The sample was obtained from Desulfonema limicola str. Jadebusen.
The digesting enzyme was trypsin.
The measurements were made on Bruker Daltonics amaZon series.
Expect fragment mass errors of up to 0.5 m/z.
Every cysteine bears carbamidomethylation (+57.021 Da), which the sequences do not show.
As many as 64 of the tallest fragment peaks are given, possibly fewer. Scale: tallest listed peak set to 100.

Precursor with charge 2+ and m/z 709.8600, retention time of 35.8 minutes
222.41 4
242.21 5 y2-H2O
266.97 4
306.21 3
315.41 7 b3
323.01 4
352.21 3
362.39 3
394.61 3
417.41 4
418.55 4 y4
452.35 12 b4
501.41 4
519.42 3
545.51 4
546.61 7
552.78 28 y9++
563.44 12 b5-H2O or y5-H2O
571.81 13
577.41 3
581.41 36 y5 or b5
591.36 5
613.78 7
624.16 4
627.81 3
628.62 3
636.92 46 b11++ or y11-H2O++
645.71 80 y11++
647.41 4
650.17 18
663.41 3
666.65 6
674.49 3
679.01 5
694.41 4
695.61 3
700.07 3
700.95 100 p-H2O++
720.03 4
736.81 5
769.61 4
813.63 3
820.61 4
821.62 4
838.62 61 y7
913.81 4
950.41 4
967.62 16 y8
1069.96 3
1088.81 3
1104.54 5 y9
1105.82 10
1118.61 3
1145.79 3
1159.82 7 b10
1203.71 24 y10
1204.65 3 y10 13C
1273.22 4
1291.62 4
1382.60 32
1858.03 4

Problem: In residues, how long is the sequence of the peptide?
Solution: Length: 12 residues.

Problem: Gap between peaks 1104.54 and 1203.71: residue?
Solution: With a residue mass of 99.07, valine (V) matches the gap of 99.17.

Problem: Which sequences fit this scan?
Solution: KSVHEPCYTGLK
Match probability: 99%
Also possible: none found